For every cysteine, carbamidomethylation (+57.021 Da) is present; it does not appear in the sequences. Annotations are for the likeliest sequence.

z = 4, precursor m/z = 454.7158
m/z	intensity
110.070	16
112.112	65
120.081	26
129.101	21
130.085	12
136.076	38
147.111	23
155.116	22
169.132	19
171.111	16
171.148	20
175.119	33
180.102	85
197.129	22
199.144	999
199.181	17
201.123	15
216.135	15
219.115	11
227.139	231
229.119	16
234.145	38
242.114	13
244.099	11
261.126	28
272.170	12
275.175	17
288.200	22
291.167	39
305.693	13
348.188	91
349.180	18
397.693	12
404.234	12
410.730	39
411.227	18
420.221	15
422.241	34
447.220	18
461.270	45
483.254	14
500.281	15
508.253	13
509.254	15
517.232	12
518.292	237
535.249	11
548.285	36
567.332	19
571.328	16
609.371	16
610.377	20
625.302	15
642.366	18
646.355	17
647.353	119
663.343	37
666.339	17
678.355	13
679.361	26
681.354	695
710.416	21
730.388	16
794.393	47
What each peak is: {"110.07": "immonium H", "120.08": "immonium F", "175.12": "y1", "508.25": "y4-NH3"}
Candidates: {"TEDHFSVVDFNHNVR": "50%"}

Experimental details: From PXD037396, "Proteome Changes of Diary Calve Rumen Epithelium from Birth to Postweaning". Organism: Bos taurus. Recorded for this sample: strain: Holstein; material: rumen epithelium. Protein digestion was performed with trypsin. Note that the data were acquired on Q Exactive HF with HCD fragmentation.